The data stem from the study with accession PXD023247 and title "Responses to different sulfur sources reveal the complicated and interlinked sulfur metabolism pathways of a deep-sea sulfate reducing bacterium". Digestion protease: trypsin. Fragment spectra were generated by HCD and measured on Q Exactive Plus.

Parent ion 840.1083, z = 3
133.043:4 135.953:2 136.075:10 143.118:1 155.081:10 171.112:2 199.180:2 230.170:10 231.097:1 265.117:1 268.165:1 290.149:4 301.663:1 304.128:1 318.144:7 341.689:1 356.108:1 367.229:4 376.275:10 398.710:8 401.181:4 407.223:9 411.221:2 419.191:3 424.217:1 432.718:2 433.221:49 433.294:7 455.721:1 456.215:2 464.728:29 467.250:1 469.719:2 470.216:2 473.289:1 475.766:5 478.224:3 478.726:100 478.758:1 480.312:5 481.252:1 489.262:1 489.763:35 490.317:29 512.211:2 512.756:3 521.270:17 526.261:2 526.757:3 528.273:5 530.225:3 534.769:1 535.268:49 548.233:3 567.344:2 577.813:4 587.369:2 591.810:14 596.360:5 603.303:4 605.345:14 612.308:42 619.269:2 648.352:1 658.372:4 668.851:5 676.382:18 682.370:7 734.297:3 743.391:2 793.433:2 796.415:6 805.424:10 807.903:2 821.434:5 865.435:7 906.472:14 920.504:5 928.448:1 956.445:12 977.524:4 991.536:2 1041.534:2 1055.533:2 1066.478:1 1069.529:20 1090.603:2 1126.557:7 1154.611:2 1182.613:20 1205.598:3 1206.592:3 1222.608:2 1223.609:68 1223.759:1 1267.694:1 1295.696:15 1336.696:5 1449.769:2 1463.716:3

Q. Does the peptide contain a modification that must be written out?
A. Yes, this peptide has a TMT 6/10/11-plex tag on the N-terminus, carbamidomethylation on C6 and a TMT 6/10/11-plex tag on K18.

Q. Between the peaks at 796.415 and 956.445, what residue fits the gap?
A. Difference 160.030, in line with cysteine (C) with carbamidomethylation (residue mass 160.031).

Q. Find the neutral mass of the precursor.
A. Neutral mass = 3 × (m/z − 1.00728) = 2517.303 Da.

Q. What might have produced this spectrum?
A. [+229.1629]-HLSDNC[+57.0215]IIIPGYTEADNK[+229.1629] (near certain, 99%)

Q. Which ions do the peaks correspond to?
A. 133.043 = Imm-C(cam) | 136.075 = Imm-Y | 155.081 = internal PG | 230.170 = intact tag | 231.097 = internal TE | 265.117 = internal YT | 268.165 = internal IPG | 318.144 = internal PGY | 341.689 = b4++ | 367.229 = b1 | 376.275 = y1 | 398.710 = b5++ | 419.191 = internal PGYT | 469.719 = b6-H2O++ | 470.216 = b6-NH3++ | 473.289 = y2-NH3 | 478.726 = b6++ | 480.312 = b2 | 490.317 = y2 | 526.261 = b7-H2O++ | 526.757 = b7-NH3++ | 535.268 = b7++ | 548.233 = internal PGYTE | 567.344 = b3 | 591.810 = b8++ | 603.303 = y9-H2O++ | 605.345 = y3 | 612.308 = y9++ | 619.269 = internal PGYTEA | 648.352 = b9++ | 658.372 = y4-H2O | 668.851 = y10++ | 676.382 = y4 | 682.370 = b4 | 796.415 = b5 | 805.424 = y5 | 906.472 = y6 | 928.448 = a6 | 956.445 = b6 | 1041.534 = a7 | 1069.529 = b7 | 1126.557 = y8 | 1154.611 = a8 | 1182.613 = b8 | 1205.598 = y9-H2O | 1206.592 = y9-NH3 | 1223.609 = y9 | 1267.694 = a9 | 1295.696 = b9 | 1336.696 = y10 | 1449.769 = b11

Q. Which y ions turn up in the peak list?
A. y1, y2, y3, y4, y5, y6, y8, y9 and y10.